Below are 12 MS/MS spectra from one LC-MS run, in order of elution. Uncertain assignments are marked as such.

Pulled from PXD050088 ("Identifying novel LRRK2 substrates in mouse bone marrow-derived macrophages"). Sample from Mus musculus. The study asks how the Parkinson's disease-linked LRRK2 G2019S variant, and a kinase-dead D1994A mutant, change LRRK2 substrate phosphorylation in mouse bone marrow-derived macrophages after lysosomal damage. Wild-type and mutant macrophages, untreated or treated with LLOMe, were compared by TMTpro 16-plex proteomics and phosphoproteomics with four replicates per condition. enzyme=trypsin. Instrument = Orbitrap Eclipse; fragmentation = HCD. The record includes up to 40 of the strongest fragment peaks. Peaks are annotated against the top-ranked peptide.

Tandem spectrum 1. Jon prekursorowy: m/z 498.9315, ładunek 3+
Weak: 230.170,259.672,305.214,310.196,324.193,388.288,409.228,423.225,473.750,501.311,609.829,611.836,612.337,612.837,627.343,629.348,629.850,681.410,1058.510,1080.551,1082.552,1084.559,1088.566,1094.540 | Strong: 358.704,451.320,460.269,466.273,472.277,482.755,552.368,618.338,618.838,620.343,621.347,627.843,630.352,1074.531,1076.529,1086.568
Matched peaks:
mz,ion
451.320,y(1) +K(+304.21)
552.368,y(2) +T
681.410,y(3) +E
259.672,b(2)++ +(+304.21)-GR
324.193,b(3)++ +E
501.311,b(2)-NH3
630.352,b(3)-NH3
358.704,b(4)-H3PO4++
423.225,b(5)-H3PO4++
473.750,b(6)-H3PO4++
466.273,precursor-H3PO4+++
305.214,intact tag
Rank 1: (+304.21)-GRES(+79.97)ETK(+304.21)
Match probability: 99%
Calculated mass: 1493.7736 Da; Organism: Mus musculus; Precursor neutral mass: 1493.773 Da

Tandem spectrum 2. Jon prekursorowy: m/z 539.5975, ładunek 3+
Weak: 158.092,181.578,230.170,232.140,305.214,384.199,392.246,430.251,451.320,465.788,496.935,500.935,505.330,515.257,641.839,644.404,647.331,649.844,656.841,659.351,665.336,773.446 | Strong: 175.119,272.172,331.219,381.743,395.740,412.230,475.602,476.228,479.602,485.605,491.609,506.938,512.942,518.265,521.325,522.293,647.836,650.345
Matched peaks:
mz,ion
175.119,y(1) +R
232.140,y(2) +G
476.228,y(4) +PM(+15.99)
392.246,b(1) +(+304.21)-S
505.330,b(2) +L
331.219,b(3)++ +R
395.740,b(4)++ +E
158.092,y(1)-NH3
181.578,y(3)-NH3++
412.230,y(4)-CH4SO
644.404,b(3)-NH3
773.446,b(4)-NH3
522.293,b(7)-H3PO4++
506.938,precursor-H3PO4+++
518.265,precursor-CH4SO+++
305.214,intact tag
Rank 1: (+304.21)-SLREPSS(+79.97)PM(+15.99)GR
Match probability: 90%
Other contenders: (+304.21)-SLREPS(+79.97)SPM(+15.99)GR (confidence 10%)
Calculated mass: 1615.7714 Da; Organism: Mus musculus; Precursor neutral mass: 1615.771 Da

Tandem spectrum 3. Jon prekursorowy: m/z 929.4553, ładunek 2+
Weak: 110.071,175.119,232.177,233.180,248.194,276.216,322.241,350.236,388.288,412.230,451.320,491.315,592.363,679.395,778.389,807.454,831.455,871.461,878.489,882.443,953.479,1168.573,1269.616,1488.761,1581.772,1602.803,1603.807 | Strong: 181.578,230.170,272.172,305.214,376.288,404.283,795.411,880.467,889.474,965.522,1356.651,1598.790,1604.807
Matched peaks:
mz,ion
175.119,y(1) +R
272.172,y(2) +P
404.283,b(1) +(+304.21)-V
491.315,b(2) +S
592.363,b(3) +T
679.395,b(4) +S
807.454,b(5) +Q
878.489,b(6) +A
965.522,b(7) +S
412.230,y(4)-H3PO4
795.411,y(8)-H3PO4
882.443,y(9)-H3PO4
953.479,y(10)-H3PO4
1168.573,y(12)-H3PO4
1269.616,y(13)-H3PO4
1356.651,y(14)-H3PO4
1488.761,b(13)-H3PO4
376.288,a(1)
880.467,precursor-H3PO4++
305.214,intact tag
Rank 1: (+304.21)-VSTSQASPQSAAS(+79.97)PR
Match probability: 98%
Calculated mass: 1856.8954 Da; Organism: Mus musculus; Precursor neutral mass: 1856.896 Da

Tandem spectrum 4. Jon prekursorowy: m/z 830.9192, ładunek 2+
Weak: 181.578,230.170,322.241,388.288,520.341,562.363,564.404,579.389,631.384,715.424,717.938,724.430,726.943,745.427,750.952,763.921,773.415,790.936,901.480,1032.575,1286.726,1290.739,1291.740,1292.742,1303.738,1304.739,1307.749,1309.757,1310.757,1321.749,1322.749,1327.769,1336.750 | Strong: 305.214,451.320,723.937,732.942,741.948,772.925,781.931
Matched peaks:
mz,ion
451.320,y(1) +K(+304.21)
564.404,y(2) +L
562.363,b(2) +(+304.21)-TR
631.384,b(3)-H3PO4
745.427,b(4)-H3PO4
781.931,precursor-H3PO4++
305.214,intact tag
Rank 1: (+304.21)-TRS(+79.97)NSS(+79.97)LK(+304.21)
Match probability: 45%
Other contenders: (+304.21)-TRS(+79.97)NS(+79.97)SLK(+304.21) (confidence 30%); (+304.21)-TRSNS(+79.97)S(+79.97)LK(+304.21) (confidence 10%); something else (confidence 15%)
Organism: Mus musculus; Precursor neutral mass: 1659.824 Da

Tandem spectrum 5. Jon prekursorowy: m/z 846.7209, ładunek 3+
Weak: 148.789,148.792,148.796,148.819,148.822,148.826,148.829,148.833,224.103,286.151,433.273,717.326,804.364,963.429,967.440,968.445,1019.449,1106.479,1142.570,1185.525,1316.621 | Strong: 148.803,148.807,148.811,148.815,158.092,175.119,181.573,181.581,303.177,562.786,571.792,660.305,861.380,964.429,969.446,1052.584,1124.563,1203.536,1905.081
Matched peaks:
mz,ion
175.119,y(1) +R
303.177,y(3) +GA
660.305,y(8)
717.326,y(9) +G
804.364,y(10) +S
861.380,y(11) +G
1019.449,y(13) +GT
1106.479,y(14) +S
1203.536,y(15) +P
1316.621,y(16) +L
968.445,b(17)++
158.092,y(1)-NH3
286.151,y(3)-NH3
1185.525,y(15)-H2O
1124.563,b(8)-H3PO4
562.786,b(8)-H3PO4++
Rank 1: (+304.21)-TRAYS(+79.97)GSDLPSGTGSGGGGADGAR
Match probability: 40%
Other contenders: (+304.21)-TRAYSGS(+79.97)DLPSGTGSGGGGADGAR (confidence 30%); (+304.21)-T(+79.97)RAYSGSDLPSGTGSGGGGADGAR (confidence 20%)
Organism: Mus musculus; Precursor neutral mass: 2537.141 Da

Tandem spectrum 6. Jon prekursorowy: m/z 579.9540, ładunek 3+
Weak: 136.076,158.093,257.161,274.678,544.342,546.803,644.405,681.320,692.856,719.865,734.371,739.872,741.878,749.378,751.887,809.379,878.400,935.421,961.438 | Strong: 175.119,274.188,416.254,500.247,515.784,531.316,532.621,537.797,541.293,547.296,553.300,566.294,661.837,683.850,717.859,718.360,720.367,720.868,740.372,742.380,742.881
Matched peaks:
mz,ion
175.119,y(1) +R
274.188,y(2) +V
566.294,y(4) +YE
681.320,y(5) +D
809.379,y(6) +Q
274.678,b(2)++ +(+304.21)-SR
158.093,y(1)-NH3
257.161,y(2)-NH3
878.400,y(7)-H3PO4
531.316,b(2)-NH3
644.405,b(3)-NH3
416.254,b(5)-H3PO4++
537.797,b(7)-H3PO4++
683.850,b(9)-H3PO4++
547.296,precursor-H3PO4+++
136.076,imm. Y
Rank 1: (+304.21)-SRLTS(+79.97)QDYEVR
Match probability: 95%
Calculated mass: 1736.8419 Da; Organism: Mus musculus; Precursor neutral mass: 1736.840 Da

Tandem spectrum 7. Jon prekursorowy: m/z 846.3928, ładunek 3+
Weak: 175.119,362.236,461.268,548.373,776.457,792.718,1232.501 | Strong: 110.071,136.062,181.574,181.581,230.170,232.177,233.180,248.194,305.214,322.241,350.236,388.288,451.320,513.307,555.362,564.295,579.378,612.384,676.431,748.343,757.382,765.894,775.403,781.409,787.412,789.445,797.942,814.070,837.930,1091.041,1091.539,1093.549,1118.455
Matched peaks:
mz,ion
451.320,y(1) +K(+304.21)
555.362,y(4)++ +PEK(+304.21)
612.384,y(5)++ +N
362.236,b(1) +(+304.21)-G
564.295,b(3) +SD
748.343,b(5)-H3PO4
305.214,intact tag
Rank 1: (+304.21)-GSDS(+79.97)DS(+79.97)EGDNPEK(+304.21)K(+304.21)
Match probability: 90%
Calculated mass: 2536.1553 Da; Organism: Mus musculus; Precursor neutral mass: 2536.157 Da

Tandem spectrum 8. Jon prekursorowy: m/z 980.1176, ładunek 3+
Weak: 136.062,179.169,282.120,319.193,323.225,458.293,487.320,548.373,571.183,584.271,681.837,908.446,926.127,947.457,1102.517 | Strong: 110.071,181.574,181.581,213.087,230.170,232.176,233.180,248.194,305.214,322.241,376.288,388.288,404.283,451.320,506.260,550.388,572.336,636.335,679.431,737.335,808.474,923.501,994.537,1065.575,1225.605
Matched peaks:
mz,ion
451.320,y(1) +K(+304.21)
550.388,y(2) +V
679.431,y(3) +E
808.474,y(4) +E
923.501,y(5) +D
994.537,y(6) +A
1065.575,y(7) +A
1225.605,y(8) +C(+57.02)
681.837,y(9)++ +H
404.283,b(1) +(+304.21)-V
487.320,b(2)-CH4SO
908.446,b(6)-H3PO4
376.288,a(1)
947.457,precursor-H3PO4+++
213.087,PD internal
282.120,GSH internal
110.071,imm. H
305.214,intact tag
Rank 1: (+304.21)-VM(+15.99)SS(+79.97)SNPDLTGSHC(+57.02)AADEEVK(+304.21)
Match probability: 35%
Other contenders: (+304.21)-VM(+15.99)SSS(+79.97)NPDLTGSHC(+57.02)AADEEVK(+304.21) (confidence 30%); (+304.21)-VM(+15.99)S(+79.97)SSNPDLTGSHC(+57.02)AADEEVK(+304.21) (confidence 30%)
Organism: Mus musculus; Precursor neutral mass: 2937.331 Da

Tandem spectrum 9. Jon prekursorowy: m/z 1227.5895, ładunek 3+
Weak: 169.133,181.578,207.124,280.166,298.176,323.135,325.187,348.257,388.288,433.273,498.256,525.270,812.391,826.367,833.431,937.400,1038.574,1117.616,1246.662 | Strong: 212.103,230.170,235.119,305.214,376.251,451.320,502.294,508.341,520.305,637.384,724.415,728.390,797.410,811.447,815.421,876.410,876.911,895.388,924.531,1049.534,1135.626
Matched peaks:
mz,ion
451.320,y(1) +K(+304.21)
508.341,y(2) +G
637.384,y(3) +E
724.415,y(4) +S
811.447,y(5) +S
924.531,y(6) +I
1038.574,y(7) +N
1135.626,y(8) +P
376.251,b(1) +(+304.21)-A
433.273,b(2) +G
826.367,b(5) +S(+79.97)PE
1117.616,y(8)-H2O
1246.662,y(9)-NH3
502.294,b(3)-H3PO4
728.390,b(5)-H3PO4
815.421,b(6)-H3PO4
895.388,b(6)-H2O
1049.534,b(8)-H3PO4
525.270,b(8)-H3PO4++
876.410,b(15)-H3PO4++
348.257,a(1)
207.124,PH-CO internal
212.103,PN internal
235.119,PH internal
280.166,PVT-H2O internal
298.176,PVT internal
325.187,PNI internal
498.256,PVTAE internal
305.214,intact tag
876.911,b(15)-H3PO4++ isotope
Rank 1: (+304.21)-AGS(+79.97)PESPHTEGTGQEPVTAEAQPNISSEGK(+304.21)
Match probability: 99%
Calculated mass: 3679.7500 Da; Organism: Mus musculus; Precursor neutral mass: 3679.747 Da

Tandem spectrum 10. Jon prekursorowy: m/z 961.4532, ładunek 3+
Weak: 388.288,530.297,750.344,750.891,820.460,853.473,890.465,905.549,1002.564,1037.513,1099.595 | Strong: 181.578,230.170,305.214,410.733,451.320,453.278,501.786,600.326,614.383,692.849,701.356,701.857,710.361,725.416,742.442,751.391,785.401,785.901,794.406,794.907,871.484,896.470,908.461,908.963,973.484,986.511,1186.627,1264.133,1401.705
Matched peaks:
mz,ion
451.320,y(1) +K(+304.21)
614.383,y(2) +Y
742.442,y(3) +Q
871.484,y(4) +E
986.511,y(5) +D
1099.595,y(6) +L
1186.627,y(7) +S
820.460,b(5)
410.733,b(5)++
725.416,y(3)-NH3
853.473,y(4)-H2O
1002.564,b(7)-H3PO4
501.786,b(7)-H3PO4++
530.297,b(8)-H3PO4++
750.344,b(12)-H3PO4++
305.214,intact tag
Rank 1: (+304.21)-RTGSNIS(+79.97)GASS(+79.97)DVSLDEQYK(+304.21)
Match probability: 60%
Other contenders: (+304.21)-RTGSNIS(+79.97)GAS(+79.97)SDVSLDEQYK(+304.21) (confidence 40%)
Organism: Mus musculus; Precursor neutral mass: 2881.338 Da

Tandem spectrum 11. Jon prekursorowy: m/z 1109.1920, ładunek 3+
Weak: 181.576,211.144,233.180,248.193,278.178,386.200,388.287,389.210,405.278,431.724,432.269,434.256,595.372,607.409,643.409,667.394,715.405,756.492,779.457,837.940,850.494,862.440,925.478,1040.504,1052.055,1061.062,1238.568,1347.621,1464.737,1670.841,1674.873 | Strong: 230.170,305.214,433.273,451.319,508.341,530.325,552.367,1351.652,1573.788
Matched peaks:
mz,ion
451.319,y(1) +K(+304.21)
508.341,y(2) +G
607.409,y(3) +V
779.457,y(5) +GD
850.494,y(6) +A
433.273,b(1) +(+304.21)-Q
530.325,b(2) +P
715.405,b(4) +AN
862.440,b(5) +M(+15.99)
405.278,a(1)
305.214,intact tag
Rank 1: (+304.21)-QPANM(+15.99)ILETGQESETTS(+79.97)EEAGDVGK(+304.21)
Match probability: 25%
Other contenders: (+304.21)-QPANM(+15.99)ILETGQES(+79.97)ETTSEEAGDVGK(+304.21) (confidence 20%); (+304.21)-QPANM(+15.99)ILET(+79.97)GQESETTSEEAGDVGK(+304.21) (confidence 20%); (+304.21)-QPANM(+15.99)ILETGQESETT(+79.97)SEEAGDVGK(+304.21) (confidence 15%); something else (confidence 20%)
Precursor neutral mass: 3324.554 Da

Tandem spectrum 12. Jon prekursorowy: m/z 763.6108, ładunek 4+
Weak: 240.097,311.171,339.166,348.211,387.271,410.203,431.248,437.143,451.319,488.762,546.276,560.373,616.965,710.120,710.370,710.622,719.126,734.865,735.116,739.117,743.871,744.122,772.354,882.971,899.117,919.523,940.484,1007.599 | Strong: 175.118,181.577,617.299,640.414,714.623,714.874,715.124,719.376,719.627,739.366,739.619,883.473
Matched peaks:
mz,ion
175.118,y(1) +R
387.271,y(3) +LV
640.414,y(6) +PGV
1007.599,y(10)-H3PO4
882.971,y(18)-H3PO4++
940.484,y(19)-H3PO4++
431.248,b(5)-H3PO4++
488.762,b(6)-H3PO4++
546.276,b(7)-H3PO4++
772.354,b(12)-NH3++
739.117,precursor-H3PO4++++
883.473,y(18)-H3PO4++ isotope
Rank 1: (+304.21)-FRS(+79.97)PSDDGSGGIRDDGQLS(+79.97)PGVLVR
Match probability: 50%
Other contenders: (+304.21)-FRSPS(+79.97)DDGSGGIRDDGQLS(+79.97)PGVLVR (confidence 35%)
Organism: Mus musculus; Precursor neutral mass: 3050.414 Da